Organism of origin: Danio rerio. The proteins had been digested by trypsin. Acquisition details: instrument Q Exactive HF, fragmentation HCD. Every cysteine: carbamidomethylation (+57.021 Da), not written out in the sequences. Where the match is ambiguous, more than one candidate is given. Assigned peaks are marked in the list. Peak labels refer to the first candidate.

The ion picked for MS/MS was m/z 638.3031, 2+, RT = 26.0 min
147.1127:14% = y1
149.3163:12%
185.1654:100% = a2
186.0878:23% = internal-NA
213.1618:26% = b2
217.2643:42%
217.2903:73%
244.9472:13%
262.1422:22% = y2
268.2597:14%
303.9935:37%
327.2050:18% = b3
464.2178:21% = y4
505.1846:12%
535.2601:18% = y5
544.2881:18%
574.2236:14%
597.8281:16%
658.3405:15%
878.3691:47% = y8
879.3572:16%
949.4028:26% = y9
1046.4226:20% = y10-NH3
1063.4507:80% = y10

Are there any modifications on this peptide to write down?
None.

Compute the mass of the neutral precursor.
The neutral mass is 1274.592 Da, from (m/z − 1.00728) × 2.

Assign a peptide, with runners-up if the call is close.
- VLNANNDAAMDK (prob. 99%)

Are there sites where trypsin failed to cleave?
No site was missed.

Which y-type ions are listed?
y1, y2, y4, y5, y8, y9 and y10.

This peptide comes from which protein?
Leucine-rich PPR motif-containing protein, mitochondrial (lrpprc, A0A8N1TT16), residues 1262 to 1273.